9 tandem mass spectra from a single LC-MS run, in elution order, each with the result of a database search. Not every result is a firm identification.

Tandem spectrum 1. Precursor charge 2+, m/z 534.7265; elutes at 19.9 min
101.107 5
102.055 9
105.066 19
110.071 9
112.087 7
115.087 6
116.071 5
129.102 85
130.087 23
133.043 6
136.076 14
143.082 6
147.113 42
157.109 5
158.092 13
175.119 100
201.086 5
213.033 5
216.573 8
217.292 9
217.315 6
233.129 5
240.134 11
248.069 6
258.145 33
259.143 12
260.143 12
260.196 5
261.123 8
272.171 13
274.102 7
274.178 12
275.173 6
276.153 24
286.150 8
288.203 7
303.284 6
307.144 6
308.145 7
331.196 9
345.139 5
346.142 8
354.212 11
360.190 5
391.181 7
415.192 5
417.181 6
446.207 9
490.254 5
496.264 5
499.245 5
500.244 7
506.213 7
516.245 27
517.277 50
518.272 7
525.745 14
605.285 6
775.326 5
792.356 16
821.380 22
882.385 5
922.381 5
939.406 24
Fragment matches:
101.107	K immonium
102.055	E immonium
129.102	y1-H2O
130.087	y1-NH3
133.043	C(cam) immonium
147.113	y1
248.069	b2
260.196	y2
821.380	y8
Possible sequences: {"SC[Carbamidomethyl]GGC[Carbamidomethyl]GTEIK": "90%"}
Mods: carbamidomethylation on C2 and carbamidomethylation on C5
Molecular formula: C40H69N13O17S2
Error: +0.8 ppm
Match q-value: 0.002
From protein: Actin-binding LIM protein 2 (ABLIM2, Q6H8Q1)

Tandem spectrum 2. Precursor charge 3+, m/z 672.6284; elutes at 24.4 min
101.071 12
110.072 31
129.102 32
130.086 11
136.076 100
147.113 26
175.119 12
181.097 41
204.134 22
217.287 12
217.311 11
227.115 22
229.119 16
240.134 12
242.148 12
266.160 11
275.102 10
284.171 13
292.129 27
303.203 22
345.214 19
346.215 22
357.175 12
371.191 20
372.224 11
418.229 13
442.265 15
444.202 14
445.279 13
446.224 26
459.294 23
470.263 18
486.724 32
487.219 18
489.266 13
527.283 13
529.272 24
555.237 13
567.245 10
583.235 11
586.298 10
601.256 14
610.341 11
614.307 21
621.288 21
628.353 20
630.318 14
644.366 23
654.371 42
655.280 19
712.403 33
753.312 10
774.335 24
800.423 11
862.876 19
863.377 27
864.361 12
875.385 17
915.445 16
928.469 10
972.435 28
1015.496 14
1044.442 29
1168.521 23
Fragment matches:
101.071	Q immonium
110.072	H immonium
129.102	y1-H2O
130.086	y1-NH3
136.076	Y immonium
147.113	y1
266.160	y2-H2O
275.102	b2-NH3
284.171	y2
292.129	b2
444.202	y3
486.724	y8++
614.307	y5
774.335	y6
862.876	y15++
863.377	y15++ isotope
875.385	y7
972.435	y8
1044.442	b9
Possible sequences: {"YQGEHKDDAPTC[Carbamidomethyl]GIC[Carbamidomethyl]HK": "99%"}
Mods: carbamidomethylation on C12 and carbamidomethylation on C15
Molecular formula: C83H126N26O29S2
Error: +0.4 ppm
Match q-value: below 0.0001
From protein: Regulating synaptic membrane exocytosis protein 1 (RIMS1, Q86UR5)

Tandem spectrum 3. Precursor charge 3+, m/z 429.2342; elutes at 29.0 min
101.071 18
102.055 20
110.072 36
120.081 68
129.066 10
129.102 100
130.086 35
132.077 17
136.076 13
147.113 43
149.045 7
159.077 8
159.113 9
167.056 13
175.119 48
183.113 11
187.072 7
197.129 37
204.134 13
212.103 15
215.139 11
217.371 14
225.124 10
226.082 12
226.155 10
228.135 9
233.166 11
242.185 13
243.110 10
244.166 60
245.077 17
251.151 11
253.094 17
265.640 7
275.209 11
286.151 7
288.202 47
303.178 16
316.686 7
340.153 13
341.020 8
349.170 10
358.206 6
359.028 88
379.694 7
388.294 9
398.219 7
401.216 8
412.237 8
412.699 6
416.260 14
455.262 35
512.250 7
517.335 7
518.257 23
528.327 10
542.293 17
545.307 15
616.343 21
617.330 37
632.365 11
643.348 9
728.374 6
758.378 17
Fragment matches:
101.071	Q immonium
102.055	E immonium
175.119	y1
242.185	b2
286.151	y2-NH3
303.178	y2
401.216	y6++
416.260	y3
545.307	y4
643.348	parent++
Possible sequences: {"KLNEQQELQR": "90%"}
Mods: none
Molecular formula: C53H92N18O19
Error: +1.7 ppm
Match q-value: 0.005
From protein: Nesprin-1 (SYNE1, Q8NF91)

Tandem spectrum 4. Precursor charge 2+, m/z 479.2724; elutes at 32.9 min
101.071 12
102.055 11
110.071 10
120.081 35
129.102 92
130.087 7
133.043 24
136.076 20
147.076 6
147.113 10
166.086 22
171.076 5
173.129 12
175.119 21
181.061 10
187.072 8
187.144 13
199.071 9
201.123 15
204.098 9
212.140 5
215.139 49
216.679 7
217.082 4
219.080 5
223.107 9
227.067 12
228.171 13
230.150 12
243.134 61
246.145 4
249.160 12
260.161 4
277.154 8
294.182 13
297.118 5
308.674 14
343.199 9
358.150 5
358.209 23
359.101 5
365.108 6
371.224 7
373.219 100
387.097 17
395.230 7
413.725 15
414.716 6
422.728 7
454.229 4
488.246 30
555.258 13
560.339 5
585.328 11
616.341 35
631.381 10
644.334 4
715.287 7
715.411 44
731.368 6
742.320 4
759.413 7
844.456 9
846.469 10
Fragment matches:
102.055	E immonium
175.119	y1
215.139	a2
228.171	int(VK)
243.134	b2
308.674	y5++
343.199	int(VKD)
358.209	y6++
373.219	y3
413.725	y7-H2O++
422.728	y7++
488.246	y4
585.328	b5
616.341	y5
715.411	y6
844.456	y7
Possible sequences: {"LEVKDPTR": "99%"}
Mods: none
Molecular formula: C41H72N12O14
Error: +1.2 ppm
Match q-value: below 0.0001
From protein: Neurofascin (NFASC, O94856)

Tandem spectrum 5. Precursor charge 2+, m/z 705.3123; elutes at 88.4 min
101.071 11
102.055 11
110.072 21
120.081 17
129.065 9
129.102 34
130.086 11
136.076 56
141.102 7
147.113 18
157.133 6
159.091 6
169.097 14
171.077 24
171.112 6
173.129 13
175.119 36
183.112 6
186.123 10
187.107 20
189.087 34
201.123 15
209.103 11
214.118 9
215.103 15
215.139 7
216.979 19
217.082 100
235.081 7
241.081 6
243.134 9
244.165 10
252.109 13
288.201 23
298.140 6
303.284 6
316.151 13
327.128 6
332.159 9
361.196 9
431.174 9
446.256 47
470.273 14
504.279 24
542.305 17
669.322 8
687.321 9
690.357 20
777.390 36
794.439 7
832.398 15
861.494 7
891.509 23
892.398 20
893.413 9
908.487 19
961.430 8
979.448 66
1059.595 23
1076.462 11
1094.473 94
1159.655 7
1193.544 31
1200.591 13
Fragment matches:
102.055	E immonium
159.091	W immonium
175.119	y1
187.107	int(DV-CO)
189.087	a2
215.103	int(DV)
215.139	int(EI-CO)
217.082	b2
243.134	int(EI)
288.201	y2
298.140	b3-H2O
316.151	b3
431.174	b4
504.279	y4
690.357	y5
777.390	y6
961.430	y8-H2O
979.448	y8
1076.462	y9-H2O
1094.473	y9
1193.544	y10
Possible sequences: {"TDVDSDSWSEIR": "99%"}
Mods: none
Molecular formula: C58H88N16O25
Error: -0.4 ppm
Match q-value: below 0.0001
From protein: Ankyrin-2 (ANK2, Q01484)

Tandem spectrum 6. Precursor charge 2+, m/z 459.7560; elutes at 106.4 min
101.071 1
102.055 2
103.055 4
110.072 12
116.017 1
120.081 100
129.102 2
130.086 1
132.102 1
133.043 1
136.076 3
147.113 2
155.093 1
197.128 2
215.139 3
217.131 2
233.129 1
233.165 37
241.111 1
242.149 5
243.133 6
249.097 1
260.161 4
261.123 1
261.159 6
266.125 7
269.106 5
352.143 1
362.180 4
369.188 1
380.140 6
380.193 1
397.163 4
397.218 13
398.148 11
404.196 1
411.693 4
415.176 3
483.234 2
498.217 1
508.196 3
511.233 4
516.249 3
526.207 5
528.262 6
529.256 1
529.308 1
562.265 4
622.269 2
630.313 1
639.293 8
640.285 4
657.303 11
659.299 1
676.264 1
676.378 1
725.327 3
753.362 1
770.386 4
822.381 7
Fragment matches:
102.055	a1
120.081	F immonium
215.139	a2
243.133	b2
529.308	y5
676.378	y6
Possible sequences: {"ELFGLSPR": "40%", "other": "60%"}

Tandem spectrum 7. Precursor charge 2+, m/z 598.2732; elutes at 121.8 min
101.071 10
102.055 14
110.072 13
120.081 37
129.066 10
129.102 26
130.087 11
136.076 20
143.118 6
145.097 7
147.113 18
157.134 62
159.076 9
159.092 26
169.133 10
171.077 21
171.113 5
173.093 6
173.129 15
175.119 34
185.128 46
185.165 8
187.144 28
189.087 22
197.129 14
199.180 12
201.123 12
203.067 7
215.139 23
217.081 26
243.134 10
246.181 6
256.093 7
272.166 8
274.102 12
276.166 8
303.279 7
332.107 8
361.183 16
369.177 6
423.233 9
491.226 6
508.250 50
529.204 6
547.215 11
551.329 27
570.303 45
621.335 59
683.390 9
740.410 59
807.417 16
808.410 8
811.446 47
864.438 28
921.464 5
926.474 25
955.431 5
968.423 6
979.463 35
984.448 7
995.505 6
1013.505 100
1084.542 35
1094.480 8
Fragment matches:
102.055	E immonium
120.081	F immonium
159.092	W immonium
175.119	y1
189.087	a2
217.081	b2
332.107	b3
361.183	y3
491.226	y4-NH3
508.250	y4
621.335	y5
807.417	y6
864.438	y7
979.463	y8
1094.480	y9
Possible sequences: {"TDDGWIFGER": "99%"}
Mods: none
Molecular formula: C53H74N14O18
Error: +1.1 ppm
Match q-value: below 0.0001
From protein: Ephexin-1 (NGEF, Q8N5V2)

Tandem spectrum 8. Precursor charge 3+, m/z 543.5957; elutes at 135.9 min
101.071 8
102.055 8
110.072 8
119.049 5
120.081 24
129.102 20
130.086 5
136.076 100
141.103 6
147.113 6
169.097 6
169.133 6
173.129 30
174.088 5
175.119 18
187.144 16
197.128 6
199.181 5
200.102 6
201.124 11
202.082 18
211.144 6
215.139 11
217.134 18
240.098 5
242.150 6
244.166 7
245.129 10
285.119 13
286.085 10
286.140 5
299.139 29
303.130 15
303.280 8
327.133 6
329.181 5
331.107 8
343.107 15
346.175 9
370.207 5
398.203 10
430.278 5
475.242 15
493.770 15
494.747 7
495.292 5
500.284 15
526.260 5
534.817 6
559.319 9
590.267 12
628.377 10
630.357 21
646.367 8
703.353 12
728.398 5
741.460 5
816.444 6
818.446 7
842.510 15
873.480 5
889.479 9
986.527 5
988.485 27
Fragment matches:
110.072	H immonium
136.076	Y immonium
175.119	y1
286.140	int(IGD)
299.139	a2
327.133	b2
475.242	y3
494.747	y8++
590.267	y4
703.353	y5
816.444	y6
988.485	y8
Possible sequences: {"YYNSIGDIIDHYR": "99%"}
Mods: none
Molecular formula: C74H105N19O23
Error: +1.3 ppm
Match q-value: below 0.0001
From protein: Ras GTPase-activating protein 1 (RASA1, P20936)

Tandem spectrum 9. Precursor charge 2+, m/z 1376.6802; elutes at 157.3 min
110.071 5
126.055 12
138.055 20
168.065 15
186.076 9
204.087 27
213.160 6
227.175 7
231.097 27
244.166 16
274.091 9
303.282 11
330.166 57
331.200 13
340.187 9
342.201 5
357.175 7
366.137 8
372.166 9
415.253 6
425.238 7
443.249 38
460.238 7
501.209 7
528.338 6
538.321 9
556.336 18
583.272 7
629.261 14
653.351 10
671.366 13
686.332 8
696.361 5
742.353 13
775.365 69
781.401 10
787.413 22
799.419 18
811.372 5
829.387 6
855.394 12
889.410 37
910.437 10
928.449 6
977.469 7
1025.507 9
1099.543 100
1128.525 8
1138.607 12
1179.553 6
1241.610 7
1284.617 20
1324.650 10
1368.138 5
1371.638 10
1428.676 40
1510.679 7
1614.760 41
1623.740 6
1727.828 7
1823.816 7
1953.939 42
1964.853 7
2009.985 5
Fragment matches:
213.160	int(VL)
227.175	int(LL)
231.097	b2
244.166	y2
330.166	b3
331.200	y3
340.187	int(PEI)
342.201	int(EVL)
357.175	int(LDQ)
415.253	a4
425.238	b4-H2O
443.249	b4
460.238	y4
528.338	a5
538.321	b5-H2O
556.336	b5
629.261	int(PSMESP)
653.351	b6-H2O
671.366	b6
686.332	y13++
775.365	y7
781.401	b7-H2O
799.419	b7
889.410	y8
977.469	y18++
1025.507	b9
1099.543	y10
1138.607	b10
1284.617	y12
1371.638	y13
1428.676	y14
1614.760	y15
1727.828	y16
1953.939	y18
Possible sequences: {"TEVLLDQPEIWGSGQPINPSMESPK": "99%"}
Mods: none
Molecular formula: C121H190N30O41S
Error: +1.2 ppm
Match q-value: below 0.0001
From protein: SH3-containing GRB2-like protein 3-interacting protein 1 (SGIP1, Q9BQI5)

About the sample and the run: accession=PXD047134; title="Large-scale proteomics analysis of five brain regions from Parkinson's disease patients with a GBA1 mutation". The material is from Homo sapiens. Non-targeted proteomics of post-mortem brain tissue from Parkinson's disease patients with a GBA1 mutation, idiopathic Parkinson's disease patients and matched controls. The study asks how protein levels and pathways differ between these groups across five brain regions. Experimental condition: material: brain tissue; clinical group: idiopathic Parkinson's disease. Digestion of the proteins employed trypsin. The fragmentation method was HCD, and the measurements were made on Q Exactive HF.